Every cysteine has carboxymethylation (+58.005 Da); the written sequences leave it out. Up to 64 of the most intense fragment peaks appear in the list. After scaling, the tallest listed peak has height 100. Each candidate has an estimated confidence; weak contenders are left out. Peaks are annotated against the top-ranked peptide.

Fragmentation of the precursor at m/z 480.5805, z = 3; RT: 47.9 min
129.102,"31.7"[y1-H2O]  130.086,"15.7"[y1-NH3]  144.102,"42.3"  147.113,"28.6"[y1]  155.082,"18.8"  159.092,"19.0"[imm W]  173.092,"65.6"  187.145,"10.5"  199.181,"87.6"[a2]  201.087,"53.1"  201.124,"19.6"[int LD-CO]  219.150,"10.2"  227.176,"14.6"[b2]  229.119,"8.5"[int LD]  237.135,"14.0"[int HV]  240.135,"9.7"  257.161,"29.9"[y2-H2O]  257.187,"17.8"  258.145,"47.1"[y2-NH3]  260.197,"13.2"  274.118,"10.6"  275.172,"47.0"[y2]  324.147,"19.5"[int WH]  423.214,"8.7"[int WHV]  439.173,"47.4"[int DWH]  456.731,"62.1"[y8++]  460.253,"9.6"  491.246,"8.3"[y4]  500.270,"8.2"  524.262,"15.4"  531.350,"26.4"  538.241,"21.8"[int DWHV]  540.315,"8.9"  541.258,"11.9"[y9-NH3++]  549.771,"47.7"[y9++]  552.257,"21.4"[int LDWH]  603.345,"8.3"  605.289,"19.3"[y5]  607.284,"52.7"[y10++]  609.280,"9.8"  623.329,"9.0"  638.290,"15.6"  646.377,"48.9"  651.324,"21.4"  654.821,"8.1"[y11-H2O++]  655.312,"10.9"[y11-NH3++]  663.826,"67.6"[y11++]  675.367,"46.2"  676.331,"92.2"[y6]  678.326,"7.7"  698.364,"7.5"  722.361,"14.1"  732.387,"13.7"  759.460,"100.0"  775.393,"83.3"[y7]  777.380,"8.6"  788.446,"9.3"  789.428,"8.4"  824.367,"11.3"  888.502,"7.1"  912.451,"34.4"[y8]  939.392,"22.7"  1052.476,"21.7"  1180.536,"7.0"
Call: ILDWHVANTDQK (confident)
Elemental formula: C64H98N18O20; Precursor error: -0.6 ppm; Share of listed intensity explained: 58%; Neutral mass: 1438.720 Da; Order not fixed by the main ion series: T9-D10

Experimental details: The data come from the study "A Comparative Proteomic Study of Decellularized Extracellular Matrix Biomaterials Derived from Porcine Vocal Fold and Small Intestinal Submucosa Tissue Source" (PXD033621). Organism(s): Sus scrofa. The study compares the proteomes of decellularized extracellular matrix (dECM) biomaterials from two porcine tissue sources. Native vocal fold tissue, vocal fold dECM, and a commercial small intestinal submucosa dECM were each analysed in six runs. Sample conditions: material: vocal fold; treatment: decellularized. Proteolytic enzyme: trypsin. Spectrometer: Orbitrap Fusion.